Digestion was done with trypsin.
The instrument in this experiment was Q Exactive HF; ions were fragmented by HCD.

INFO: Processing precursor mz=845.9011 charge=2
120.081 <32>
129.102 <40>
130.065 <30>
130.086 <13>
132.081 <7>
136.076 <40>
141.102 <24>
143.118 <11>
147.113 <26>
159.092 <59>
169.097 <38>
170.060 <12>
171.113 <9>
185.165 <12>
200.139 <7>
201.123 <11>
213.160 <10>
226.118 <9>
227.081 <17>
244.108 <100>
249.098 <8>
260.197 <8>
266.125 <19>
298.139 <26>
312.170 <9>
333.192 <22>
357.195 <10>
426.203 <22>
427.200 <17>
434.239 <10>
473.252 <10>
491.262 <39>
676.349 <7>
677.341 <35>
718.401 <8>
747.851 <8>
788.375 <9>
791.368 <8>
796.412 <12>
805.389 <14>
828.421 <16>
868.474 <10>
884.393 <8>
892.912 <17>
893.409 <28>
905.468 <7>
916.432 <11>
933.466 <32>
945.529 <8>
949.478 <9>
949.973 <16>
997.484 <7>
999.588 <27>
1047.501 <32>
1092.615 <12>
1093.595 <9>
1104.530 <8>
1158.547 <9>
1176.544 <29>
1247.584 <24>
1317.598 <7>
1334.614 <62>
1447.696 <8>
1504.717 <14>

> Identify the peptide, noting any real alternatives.
WGISAENQQWGTWK
ID confidence: very strong, 99%
Not ruled out: -

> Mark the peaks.
129.102: y1-18
130.086: y1-17
143.118: int(GI-28)
147.113: y1
159.092: imm. W
171.113: int(GI)
201.123: int(IS)
244.108: b2
333.192: y2
357.195: b3
434.239: y3
473.252: y4-18
491.262: y4
677.341: y5
788.375: y6-17
916.432: y7-17
933.466: y7
1047.501: y8
1176.544: y9
1247.584: y10
1317.598: y11-17
1334.614: y11
1447.696: y12
1504.717: y13

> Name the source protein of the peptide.
Carboxypeptidase Q (SAMN05192545_3094, A0ABY0UVB2, Maribacter dokdonensis), residues 74 to 87; it is shared, with other genes numbering 1.

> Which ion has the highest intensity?
The ion b2 accounts for m/z 244.108: the first 2 residues (WG), charge 1+.

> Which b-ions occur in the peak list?
b2 and b3.

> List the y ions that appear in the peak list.
y1, y2, y3, y4, y5, y7, y8, y9, y10, y11, y12 and y13.